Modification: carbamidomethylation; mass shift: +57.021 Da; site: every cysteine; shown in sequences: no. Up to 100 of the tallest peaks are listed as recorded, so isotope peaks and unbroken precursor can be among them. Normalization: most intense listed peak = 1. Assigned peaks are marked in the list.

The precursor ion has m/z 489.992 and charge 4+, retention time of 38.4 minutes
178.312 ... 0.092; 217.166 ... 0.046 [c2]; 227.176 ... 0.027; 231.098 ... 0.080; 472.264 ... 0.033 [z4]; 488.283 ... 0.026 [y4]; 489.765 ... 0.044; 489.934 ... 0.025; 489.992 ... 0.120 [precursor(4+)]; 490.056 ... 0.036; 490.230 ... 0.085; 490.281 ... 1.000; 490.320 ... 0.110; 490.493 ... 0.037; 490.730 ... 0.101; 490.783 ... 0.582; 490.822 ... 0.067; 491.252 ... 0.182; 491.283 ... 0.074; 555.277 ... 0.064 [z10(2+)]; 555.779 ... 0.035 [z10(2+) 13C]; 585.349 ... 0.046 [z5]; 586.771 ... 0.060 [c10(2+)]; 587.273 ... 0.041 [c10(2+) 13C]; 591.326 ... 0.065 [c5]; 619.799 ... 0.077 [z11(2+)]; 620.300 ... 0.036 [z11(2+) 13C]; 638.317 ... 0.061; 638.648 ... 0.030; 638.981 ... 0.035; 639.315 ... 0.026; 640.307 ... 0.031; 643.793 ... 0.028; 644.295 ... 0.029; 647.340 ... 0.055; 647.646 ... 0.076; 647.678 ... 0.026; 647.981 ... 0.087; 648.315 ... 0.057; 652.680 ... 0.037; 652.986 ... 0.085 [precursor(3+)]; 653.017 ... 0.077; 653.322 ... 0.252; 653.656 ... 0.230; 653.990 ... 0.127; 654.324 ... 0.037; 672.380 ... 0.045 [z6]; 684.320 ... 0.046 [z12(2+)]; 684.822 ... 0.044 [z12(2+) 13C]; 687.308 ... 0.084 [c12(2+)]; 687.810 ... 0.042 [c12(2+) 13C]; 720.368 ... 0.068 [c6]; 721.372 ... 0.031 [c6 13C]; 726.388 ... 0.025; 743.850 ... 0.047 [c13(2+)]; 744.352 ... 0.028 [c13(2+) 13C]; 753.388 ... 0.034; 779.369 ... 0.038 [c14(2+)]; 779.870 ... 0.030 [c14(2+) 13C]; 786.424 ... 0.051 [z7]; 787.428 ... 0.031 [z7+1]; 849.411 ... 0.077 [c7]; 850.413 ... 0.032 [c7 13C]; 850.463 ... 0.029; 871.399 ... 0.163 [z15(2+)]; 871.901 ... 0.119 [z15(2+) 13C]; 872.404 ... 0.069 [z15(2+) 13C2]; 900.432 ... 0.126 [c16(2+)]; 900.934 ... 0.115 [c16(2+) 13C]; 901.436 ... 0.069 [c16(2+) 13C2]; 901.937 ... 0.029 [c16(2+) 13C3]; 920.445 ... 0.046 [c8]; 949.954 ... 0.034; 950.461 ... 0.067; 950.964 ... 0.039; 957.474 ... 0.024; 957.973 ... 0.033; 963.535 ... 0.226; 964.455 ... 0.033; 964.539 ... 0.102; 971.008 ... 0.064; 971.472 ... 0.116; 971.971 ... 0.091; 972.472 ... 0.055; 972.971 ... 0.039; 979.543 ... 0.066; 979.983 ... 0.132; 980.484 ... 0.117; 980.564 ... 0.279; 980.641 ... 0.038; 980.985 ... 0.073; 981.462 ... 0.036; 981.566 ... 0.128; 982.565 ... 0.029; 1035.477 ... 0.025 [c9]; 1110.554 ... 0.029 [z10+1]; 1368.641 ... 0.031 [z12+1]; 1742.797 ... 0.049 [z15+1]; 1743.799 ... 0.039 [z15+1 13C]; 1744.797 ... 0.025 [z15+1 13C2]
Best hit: AKNPYEEADHNSLAEIR [near certain]
Formula: C83H129N25O30; Monoisotopic mass: 1955.9337 Da; Backbone bonds with an ion: 12 of 16; Protein: Alpha-1,6-mannosylglycoprotein 6-beta-N-acetylglucosaminyltransferase A (MGAT5, Q09328); Species: Homo sapiens; Neutral mass: 1955.939 Da

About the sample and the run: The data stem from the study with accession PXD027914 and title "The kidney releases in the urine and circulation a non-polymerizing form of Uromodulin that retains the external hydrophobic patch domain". Sample species: Homo sapiens. Protein cleavage by trypsin. Fragmented using EThcD.